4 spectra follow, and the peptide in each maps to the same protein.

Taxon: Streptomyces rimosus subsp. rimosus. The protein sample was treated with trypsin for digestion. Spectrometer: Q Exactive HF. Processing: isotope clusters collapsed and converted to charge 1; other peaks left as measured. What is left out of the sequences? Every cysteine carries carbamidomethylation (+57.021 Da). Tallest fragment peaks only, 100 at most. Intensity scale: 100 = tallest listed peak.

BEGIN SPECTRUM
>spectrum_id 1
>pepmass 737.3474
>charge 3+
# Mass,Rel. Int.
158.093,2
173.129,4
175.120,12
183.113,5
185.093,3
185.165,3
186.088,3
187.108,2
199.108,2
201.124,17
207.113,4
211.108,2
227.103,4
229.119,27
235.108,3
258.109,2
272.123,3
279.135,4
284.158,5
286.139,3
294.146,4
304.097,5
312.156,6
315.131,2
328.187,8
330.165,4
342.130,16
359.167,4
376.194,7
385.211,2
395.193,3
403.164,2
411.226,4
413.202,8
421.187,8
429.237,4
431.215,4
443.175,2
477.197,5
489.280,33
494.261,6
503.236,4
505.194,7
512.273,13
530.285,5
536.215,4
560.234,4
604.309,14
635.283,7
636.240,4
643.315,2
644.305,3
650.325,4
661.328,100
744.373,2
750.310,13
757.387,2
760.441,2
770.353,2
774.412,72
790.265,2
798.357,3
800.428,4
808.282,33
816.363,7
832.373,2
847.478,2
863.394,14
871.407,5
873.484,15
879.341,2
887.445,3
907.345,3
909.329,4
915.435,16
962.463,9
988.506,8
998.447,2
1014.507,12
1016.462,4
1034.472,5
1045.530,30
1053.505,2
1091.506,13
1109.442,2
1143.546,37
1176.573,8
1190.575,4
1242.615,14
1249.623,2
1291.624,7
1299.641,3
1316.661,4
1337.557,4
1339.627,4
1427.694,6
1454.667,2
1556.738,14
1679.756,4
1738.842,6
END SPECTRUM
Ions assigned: [(175.12, "y1 +R"), (376.19, "y3 +NS"), (489.28, "y4 +I"), (604.31, "y5 +D"), (661.33, "y6 +G"), (774.41, "y7 +I"), (873.48, "y8 +V"), (988.51, "y9 +D"), (1045.53, "y10 +G"), (1176.57, "y11 +M"), (1339.63, "y12 +Y"), (1454.67, "y13 +D"), (229.12, "b2 +VE"), (328.19, "b3 +V"), (429.24, "b4 +T"), (530.29, "b5 +T"), (871.41, "b8 +PED"), (1034.47, "b9 +Y"), (1337.56, "b12 +MGD"), (158.09, "y1-NH3"), (359.17, "y3-NH3"), (294.15, "y5-NH3²⁺"), (643.32, "y6-H2O"), (644.31, "y6-NH3"), (757.39, "y7-NH3"), (832.37, "y15-NH3²⁺"), (211.11, "b2-H2O"), (411.23, "b4-H2O"), (512.27, "b5-H2O"), (1016.46, "b9-H2O"), (201.12, "a2"), (199.11, "internal TP"), (227.10, "internal PE"), (272.12, "internal GDV"), (286.14, "internal IGD"), (304.10, "internal MGD"), (312.16, "internal EVT-H2O"), (330.17, "internal EVT"), (342.13, "internal PED"), (385.21, "internal GDVI"), (403.16, "internal MGDV"), (431.22, "internal EVTT"), (505.19, "internal PEDY")]
Ranking:
- VEVTTPEDYMGDVIGDINSR | 99%

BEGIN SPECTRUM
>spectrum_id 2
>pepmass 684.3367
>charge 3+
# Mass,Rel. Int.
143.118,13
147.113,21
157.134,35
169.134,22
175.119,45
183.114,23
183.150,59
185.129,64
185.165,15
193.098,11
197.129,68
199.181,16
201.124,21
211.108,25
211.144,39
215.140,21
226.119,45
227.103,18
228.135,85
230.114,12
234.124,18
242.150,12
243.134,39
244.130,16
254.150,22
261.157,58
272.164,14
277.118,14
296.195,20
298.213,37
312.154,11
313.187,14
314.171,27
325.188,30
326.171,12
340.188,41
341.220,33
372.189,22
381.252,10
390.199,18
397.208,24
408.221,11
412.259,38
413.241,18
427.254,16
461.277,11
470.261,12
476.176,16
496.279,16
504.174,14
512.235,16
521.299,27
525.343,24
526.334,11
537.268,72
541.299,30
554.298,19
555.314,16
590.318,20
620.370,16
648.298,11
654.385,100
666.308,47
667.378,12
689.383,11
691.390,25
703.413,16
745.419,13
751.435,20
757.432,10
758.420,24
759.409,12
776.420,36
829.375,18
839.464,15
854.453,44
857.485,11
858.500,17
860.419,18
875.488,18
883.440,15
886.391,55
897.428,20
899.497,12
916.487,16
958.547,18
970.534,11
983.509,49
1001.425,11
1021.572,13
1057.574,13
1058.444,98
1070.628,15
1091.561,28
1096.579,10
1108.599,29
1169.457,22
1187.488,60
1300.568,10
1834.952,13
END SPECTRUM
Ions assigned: [(147.11, "y1 +K"), (261.16, "y2 +N"), (390.20, "y3 +E"), (537.27, "y4 +F"), (666.31, "y5 +E"), (829.38, "y6 +Y"), (886.39, "y7 +G"), (1001.43, "y8 +D"), (1058.44, "y9 +G"), (1187.49, "y10 +E"), (1300.57, "y11 +L"), (228.14, "b2 +VQ"), (341.22, "b3 +I"), (412.26, "b4 +A"), (525.34, "b5 +L"), (654.39, "b6 +E"), (751.44, "b7 +P"), (244.13, "y2-NH3"), (372.19, "y3-H2O"), (648.30, "y5-H2O"), (211.11, "b2-NH3"), (298.21, "internal IAL"), (313.19, "internal QIA"), (314.17, "internal ALE"), (340.19, "internal LEP"), (397.21, "internal PLEG"), (427.25, "internal IALE"), (512.24, "internal PLEGD")]
Ranking:
- VQIALEPLEGDGYEFENK | 99%

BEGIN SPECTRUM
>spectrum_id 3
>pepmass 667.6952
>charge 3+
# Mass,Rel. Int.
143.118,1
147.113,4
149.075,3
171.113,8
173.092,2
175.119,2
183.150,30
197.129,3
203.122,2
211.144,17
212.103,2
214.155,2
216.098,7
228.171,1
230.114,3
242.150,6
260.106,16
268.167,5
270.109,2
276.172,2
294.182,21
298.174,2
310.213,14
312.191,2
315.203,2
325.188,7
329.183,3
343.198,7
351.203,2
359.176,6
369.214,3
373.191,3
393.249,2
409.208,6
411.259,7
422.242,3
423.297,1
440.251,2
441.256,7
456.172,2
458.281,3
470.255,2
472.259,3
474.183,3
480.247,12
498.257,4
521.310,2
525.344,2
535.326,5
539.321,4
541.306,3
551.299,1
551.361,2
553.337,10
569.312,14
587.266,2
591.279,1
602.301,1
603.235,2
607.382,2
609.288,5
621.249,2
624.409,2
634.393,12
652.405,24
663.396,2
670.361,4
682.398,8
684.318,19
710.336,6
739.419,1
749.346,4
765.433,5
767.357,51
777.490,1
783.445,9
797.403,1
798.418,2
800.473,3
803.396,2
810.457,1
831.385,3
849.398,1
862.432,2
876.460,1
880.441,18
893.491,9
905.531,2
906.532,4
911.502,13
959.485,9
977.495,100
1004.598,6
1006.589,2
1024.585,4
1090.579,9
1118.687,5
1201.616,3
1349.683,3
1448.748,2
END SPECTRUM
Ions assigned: [(147.11, "y1 +K"), (294.18, "y2 +F"), (409.21, "y3 +D"), (480.25, "y4 +A"), (609.29, "y5 +E"), (710.34, "y6 +T"), (767.36, "y7 +G"), (880.44, "y8 +I"), (977.50, "y9 +P"), (1090.58, "y10 +L"), (1349.68, "y12 +MQ"), (1448.75, "y13 +V"), (171.11, "b2 +LG"), (242.15, "b3 +A"), (343.20, "b4 +T"), (440.25, "b5 +P"), (553.34, "b6 +I"), (652.41, "b7 +V"), (783.45, "b8 +M"), (911.50, "b9 +Q"), (1024.59, "b10 +L"), (276.17, "y2-H2O"), (591.28, "y5-H2O"), (749.35, "y7-H2O"), (862.43, "y8-H2O"), (959.49, "y9-H2O"), (1201.62, "y11-NH3"), (325.19, "b4-H2O"), (422.24, "b5-H2O"), (535.33, "b6-H2O"), (634.39, "b7-H2O"), (765.43, "b8-H2O"), (893.49, "b9-H2O"), (143.12, "a2"), (214.16, "a3"), (315.20, "a4"), (525.34, "a6"), (624.41, "a7"), (173.09, "internal AT"), (183.15, "internal PI-CO"), (211.14, "internal PI"), (212.10, "internal GAT-H2O"), (230.11, "internal GAT"), (260.11, "internal MQ"), (268.17, "internal PIG"), (310.21, "internal PIV"), (312.19, "internal TPI"), (359.18, "internal VMQ"), (369.21, "internal PIGT"), (373.19, "internal MQL"), (411.26, "internal TPIV"), (441.26, "internal PIVM"), (472.26, "internal IVMQ"), (498.26, "internal PIGTE"), (569.31, "internal PIVMQ"), (682.40, "internal PIVMQL")]
Ranking:
- LGATPIVMQLPIGTEADFK | 99%

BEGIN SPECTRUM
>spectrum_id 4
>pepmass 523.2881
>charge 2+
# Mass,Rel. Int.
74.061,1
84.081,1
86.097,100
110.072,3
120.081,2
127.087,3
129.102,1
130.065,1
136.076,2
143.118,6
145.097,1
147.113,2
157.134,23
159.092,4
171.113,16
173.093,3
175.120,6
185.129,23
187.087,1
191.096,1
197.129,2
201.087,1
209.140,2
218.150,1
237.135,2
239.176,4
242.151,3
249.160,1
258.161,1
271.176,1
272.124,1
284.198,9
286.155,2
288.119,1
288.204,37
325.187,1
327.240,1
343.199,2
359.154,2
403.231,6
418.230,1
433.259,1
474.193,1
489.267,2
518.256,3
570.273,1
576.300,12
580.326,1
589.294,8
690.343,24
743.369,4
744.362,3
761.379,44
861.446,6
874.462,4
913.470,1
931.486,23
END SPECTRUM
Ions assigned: [(147.11, "y1 +K"), (218.15, "y2 +A"), (418.23, "y4 +EA"), (489.27, "y5 +A"), (576.30, "y6 +S"), (861.45, "y8 +VW"), (185.13, "b2 +AL"), (284.20, "b3 +V"), (129.10, "y1-H2O"), (271.18, "y3-H2O"), (744.36, "y7-H2O"), (157.13, "a2"), (173.09, "internal AE-CO"), (201.09, "internal AE"), (258.16, "internal VW-CO"), (272.12, "internal AEA"), (286.16, "internal VW"), (288.12, "internal SAE"), (359.15, "internal SAEA"), (84.08, "imm(K-NH3)"), (86.10, "imm(L/I)"), (159.09, "imm(W)")]
Ranking:
- ALVWSAEAAK | 95%
Likely interfering peptide: IGLATADDIR (2+, m/z 522.79): b2 171.11, y1 175.12, y2 288.20, y3 403.23, y4 518.26, y5 589.29, y6 690.34, y7 761.38, y8 874.46, y9 931.49

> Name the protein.
Elongation factor G (fusA1, A0ABY3Z3I9).

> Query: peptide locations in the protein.
LGATPIVMQLPIGTEADFK (160-178), ALVWSAEAAK (188-197), VQIALEPLEGDGYEFENK (523-540), VEVTTPEDYMGDVIGDINSR (620-639).

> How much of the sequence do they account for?
They cover 9% of the protein, 67 of its 706 residues.